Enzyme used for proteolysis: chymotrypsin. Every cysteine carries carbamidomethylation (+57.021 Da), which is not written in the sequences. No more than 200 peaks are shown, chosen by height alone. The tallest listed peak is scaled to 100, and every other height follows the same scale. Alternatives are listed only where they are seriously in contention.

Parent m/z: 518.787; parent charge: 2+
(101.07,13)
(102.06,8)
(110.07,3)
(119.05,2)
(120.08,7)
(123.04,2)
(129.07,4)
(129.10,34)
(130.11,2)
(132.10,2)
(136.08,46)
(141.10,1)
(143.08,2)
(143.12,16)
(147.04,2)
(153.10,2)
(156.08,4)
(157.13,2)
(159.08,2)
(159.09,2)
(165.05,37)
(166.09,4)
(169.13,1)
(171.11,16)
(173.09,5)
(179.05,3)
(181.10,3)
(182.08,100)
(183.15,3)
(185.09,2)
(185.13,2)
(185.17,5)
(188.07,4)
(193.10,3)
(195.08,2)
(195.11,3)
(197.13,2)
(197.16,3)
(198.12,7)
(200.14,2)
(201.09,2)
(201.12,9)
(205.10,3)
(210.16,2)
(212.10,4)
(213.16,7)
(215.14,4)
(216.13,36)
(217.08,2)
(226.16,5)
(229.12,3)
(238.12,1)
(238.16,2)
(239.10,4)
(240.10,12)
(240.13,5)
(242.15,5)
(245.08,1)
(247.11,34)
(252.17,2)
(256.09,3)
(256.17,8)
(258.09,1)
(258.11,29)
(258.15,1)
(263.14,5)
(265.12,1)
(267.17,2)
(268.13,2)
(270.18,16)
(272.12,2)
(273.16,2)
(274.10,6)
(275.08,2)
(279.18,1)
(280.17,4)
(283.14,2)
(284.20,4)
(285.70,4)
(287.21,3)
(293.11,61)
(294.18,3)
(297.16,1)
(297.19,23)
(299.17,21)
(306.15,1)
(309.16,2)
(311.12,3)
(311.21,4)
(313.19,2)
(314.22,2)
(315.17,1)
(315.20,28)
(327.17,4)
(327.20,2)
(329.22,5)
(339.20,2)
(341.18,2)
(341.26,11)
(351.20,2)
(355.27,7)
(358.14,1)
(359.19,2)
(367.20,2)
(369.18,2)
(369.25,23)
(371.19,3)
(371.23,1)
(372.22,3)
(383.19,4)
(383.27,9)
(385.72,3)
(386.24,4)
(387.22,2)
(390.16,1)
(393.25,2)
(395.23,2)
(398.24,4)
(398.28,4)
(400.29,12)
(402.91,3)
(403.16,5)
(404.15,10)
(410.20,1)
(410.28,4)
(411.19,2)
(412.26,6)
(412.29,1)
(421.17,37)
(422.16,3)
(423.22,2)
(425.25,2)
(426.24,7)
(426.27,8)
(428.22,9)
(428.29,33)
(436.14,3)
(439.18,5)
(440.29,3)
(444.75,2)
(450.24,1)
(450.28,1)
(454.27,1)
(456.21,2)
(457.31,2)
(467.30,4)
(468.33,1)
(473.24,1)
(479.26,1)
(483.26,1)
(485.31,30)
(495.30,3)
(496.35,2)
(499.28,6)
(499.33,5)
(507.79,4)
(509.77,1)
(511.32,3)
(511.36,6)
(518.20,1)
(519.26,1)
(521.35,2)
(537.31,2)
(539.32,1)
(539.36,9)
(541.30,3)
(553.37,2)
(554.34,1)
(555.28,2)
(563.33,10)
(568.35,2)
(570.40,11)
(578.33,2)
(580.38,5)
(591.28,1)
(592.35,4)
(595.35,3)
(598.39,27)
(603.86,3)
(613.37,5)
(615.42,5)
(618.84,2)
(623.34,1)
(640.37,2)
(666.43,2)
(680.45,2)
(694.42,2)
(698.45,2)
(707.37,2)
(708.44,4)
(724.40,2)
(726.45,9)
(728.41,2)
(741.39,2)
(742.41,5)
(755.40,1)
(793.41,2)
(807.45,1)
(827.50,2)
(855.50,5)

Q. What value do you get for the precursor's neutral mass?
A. The neutral mass is 1035.559 Da, from (m/z − 1.00728) × 2.

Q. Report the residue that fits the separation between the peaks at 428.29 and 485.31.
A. Here the gap is 57.02, a match for glycine (G) with its residue mass of 57.02.

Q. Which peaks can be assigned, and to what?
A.
ion	m/z
y1	182.08
y2	311.12
y3	439.18
b2	216.13
b3	315.20
b4	428.29
b5	485.31
b6	598.39
b7	726.45
b8	855.50
y2-18	293.11
y3-18	421.17
y3-17	422.16
y5-18	591.28
b2-18	198.12
b3-18	297.19
b4-18	410.28
b5-18	467.30
b6-18	580.38
b7-18	708.44
a3	287.21
a4	400.29
a5	457.31
a6	570.40
a8	827.50
int(IG-28)	143.12
int(IG)	171.11
int(VI-28)	185.17
int(VI)	213.16
int(QE-18)	240.10
int(IQ)	242.15
int(QE)	258.11
int(VIG)	270.18
int(IGI)	284.20
int(GIQ)	299.17
int(KVI)	341.26
int(IQE)	371.19
int(VIGI)	383.27
int(KVIG)	398.28
int(IGIQ)	412.26
int(GIQE)	428.22
imm Q	101.07
imm E	102.06
imm Y	136.08

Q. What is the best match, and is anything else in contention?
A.
1) SKVIGIQEY	99%